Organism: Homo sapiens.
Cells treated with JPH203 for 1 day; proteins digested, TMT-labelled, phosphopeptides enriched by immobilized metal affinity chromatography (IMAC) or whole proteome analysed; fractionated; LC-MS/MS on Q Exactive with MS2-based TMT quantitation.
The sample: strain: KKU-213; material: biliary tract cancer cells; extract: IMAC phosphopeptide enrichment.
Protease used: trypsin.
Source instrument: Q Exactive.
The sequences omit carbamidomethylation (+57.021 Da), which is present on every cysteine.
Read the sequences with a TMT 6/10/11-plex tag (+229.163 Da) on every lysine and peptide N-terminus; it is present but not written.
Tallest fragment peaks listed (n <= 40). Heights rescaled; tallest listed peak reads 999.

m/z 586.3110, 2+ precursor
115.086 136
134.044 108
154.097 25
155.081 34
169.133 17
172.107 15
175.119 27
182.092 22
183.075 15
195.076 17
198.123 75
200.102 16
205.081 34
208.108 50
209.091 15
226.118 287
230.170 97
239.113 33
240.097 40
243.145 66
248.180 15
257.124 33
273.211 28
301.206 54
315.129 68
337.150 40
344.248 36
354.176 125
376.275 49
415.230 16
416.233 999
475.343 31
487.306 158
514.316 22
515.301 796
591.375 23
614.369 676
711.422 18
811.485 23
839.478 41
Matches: {"ADVVPQQAD": "99%"}
Source protein: Calmodulin-regulated spectrin-associated protein 1 (CAMSAP1, Q5T5Y3)
Location: 548-556
Organism: Homo sapiens
Precursor neutral mass: 1170.607 Da
Cleavage: one end was not made by the enzyme
Order not fixed by the main ion series: none
Labelled peaks: b2 416.233; b3 515.301; b4 614.369; internal-PQ 226.118; a3 487.306; internal-PQQ 354.176; y1 134.044; whole tag 230.170; internal-PQ-CO 198.123; y3-H2O 315.129; b1 301.206; b6 839.478; y2 205.081; internal-QQ 257.124; a1 273.211; a6 811.485; b5 711.422; internal-QA 200.102; internal-QA-CO 172.107